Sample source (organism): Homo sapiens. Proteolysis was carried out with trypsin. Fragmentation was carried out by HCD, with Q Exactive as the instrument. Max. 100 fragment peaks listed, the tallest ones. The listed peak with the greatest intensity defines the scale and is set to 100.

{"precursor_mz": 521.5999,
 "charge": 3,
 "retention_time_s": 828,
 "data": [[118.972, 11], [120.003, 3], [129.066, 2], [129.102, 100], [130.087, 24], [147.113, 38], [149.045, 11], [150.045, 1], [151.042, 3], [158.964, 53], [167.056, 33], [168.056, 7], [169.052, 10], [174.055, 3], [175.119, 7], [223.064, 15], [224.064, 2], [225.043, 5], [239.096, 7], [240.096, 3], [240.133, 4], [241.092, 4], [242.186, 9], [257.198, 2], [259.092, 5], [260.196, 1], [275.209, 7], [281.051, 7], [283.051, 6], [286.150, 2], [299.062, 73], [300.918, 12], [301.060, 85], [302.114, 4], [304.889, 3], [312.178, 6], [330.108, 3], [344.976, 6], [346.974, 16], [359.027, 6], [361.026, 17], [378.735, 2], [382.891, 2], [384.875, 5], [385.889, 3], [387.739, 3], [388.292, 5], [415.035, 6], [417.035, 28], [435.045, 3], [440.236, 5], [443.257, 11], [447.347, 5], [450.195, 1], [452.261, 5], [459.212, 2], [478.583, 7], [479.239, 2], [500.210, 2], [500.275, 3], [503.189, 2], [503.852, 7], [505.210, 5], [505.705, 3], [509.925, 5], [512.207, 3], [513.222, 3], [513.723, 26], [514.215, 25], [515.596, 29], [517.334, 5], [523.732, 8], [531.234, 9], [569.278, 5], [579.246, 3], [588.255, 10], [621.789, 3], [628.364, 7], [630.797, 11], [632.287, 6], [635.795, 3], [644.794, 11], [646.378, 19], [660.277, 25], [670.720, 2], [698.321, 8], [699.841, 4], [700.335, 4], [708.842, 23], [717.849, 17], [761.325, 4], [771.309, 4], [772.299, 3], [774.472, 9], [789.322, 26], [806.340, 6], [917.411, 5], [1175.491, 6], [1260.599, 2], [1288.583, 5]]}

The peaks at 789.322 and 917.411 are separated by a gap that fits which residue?
The peaks are 128.089 apart, matching lysine (K) with residue mass 128.095.

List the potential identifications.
{"ERMNEEKEELKK": 0.99}

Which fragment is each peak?
129.102 (y1-H2O), 130.087 (y1-NH3), 147.113 (y1), 257.198 (y2-H2O), 275.209 (y2), 286.150 (b2), 378.735 (y6-H2O^2), 387.739 (y6^2), 388.292 (y3), 443.257 (y7-H2O^2), 452.261 (y7^2), 459.212 (b7^2), 478.583 (y11^3), 500.275 (int. KEEL), 513.222 (b4-H2O), 515.596 (precursor-H2O^3), 517.334 (y4), 523.732 (b8^2), 531.234 (b4), 579.246 (b9-H2O^2), 588.255 (b9^2), 628.364 (y5-H2O), 635.795 (b10-H2O^2), 644.794 (b10^2), 646.378 (y5), 660.277 (b5), 699.841 (b11-H2O^2), 700.335 (b11-NH3^2), 708.842 (b11^2), 761.325 (a6), 771.309 (b6-H2O), 772.299 (b6-NH3), 774.472 (y6), 789.322 (b6), 917.411 (b7), 1175.491 (b9), 1288.583 (b10)